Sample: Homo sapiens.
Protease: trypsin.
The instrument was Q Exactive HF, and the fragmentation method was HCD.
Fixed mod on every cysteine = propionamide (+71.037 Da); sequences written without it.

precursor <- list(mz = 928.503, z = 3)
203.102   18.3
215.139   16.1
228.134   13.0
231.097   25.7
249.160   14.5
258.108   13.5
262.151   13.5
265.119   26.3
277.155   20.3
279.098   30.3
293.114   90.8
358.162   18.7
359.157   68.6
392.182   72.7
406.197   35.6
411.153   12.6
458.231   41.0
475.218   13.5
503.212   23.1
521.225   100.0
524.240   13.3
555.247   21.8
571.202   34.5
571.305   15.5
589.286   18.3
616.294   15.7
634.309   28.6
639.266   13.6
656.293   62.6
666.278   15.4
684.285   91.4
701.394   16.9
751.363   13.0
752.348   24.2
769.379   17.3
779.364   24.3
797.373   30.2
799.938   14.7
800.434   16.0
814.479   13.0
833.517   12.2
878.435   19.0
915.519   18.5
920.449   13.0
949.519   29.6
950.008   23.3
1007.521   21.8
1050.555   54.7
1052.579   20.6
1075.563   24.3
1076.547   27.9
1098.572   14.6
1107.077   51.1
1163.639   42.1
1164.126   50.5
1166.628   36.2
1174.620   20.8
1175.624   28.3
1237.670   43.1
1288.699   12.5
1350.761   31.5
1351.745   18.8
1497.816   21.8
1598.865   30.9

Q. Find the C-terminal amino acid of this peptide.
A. Arginine (R).

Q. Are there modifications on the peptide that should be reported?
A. None.

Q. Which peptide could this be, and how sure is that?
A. {"TEQVLLSDGEITFLANHTLNGEILR": "fairly high"}

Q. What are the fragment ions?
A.
203.102	a2
231.097	b2
359.157	b3
458.231	b4
571.305	b5
701.394	y6
799.938	y14^2+
800.434	y14^2+ isotope
814.479	y7
915.519	y8
949.519	y17^2+
1050.555	y19^2+
1052.579	y9
1098.572	y20-NH3^2+
1107.077	y20^2+
1163.639	y21^2+
1166.628	y10
1237.670	y11
1350.761	y12
1497.816	y13
1598.865	y14

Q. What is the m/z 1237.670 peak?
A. Ion: y11. m/z: 1237.670. Corresponds to the last 11 residues (ANHTLNGEILR), charge 1+.